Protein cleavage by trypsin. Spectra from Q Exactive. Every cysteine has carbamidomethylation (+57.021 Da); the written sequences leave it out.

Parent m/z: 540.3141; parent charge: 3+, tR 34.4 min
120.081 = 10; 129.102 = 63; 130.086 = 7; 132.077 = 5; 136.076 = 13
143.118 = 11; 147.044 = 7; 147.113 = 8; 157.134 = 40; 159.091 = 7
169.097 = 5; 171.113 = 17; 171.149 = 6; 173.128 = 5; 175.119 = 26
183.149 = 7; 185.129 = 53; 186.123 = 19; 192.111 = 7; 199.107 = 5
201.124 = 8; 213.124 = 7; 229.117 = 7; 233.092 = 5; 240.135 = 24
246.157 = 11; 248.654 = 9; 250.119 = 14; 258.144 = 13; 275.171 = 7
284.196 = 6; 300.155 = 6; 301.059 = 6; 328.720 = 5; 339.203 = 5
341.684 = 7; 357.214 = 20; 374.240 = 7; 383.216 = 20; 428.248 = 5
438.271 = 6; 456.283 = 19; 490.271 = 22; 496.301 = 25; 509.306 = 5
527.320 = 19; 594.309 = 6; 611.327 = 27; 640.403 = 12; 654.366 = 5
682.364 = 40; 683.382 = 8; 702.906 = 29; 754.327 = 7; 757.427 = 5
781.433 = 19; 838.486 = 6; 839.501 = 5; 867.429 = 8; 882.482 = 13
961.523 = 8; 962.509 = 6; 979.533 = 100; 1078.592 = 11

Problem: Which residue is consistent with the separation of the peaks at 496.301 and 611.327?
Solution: Observed 115.026, residue mass 115.027, matched to aspartate (D).

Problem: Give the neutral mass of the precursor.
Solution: 1617.920 Da. Working: subtract the proton mass 1.00728 from the m/z, then multiply by 3.

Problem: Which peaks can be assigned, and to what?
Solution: 143.118 (internal AV-CO), 157.134 (a2), 171.113 (internal AV), 173.128 (internal TV-CO), 175.119 (y1), 185.129 (b2), 192.111 (y3(2+)), 199.107 (internal PT), 201.124 (internal TV), 229.117 (internal VE), 240.135 (internal EK-H2O), 246.157 (y2), 248.654 (y4(2+)), 258.144 (internal EK), 284.196 (b3), 300.155 (internal AVE), 339.203 (internal VEK-H2O), 341.684 (y6(2+)), 357.214 (internal VEK), 383.216 (y3), 428.248 (internal AVEK), 456.283 (internal VEKV), 490.271 (y9(2+)), 496.301 (y4), 611.327 (y5), 640.403 (b6), 682.364 (y6), 781.433 (y7), 882.482 (y8), 961.523 (y9-H2O), 962.509 (y9-NH3), 979.533 (y9), 1078.592 (y10)

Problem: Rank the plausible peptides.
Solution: IAVEKVPTVADLHAR (0.99)

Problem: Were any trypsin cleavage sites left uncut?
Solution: 1, on the C-terminal side of K5.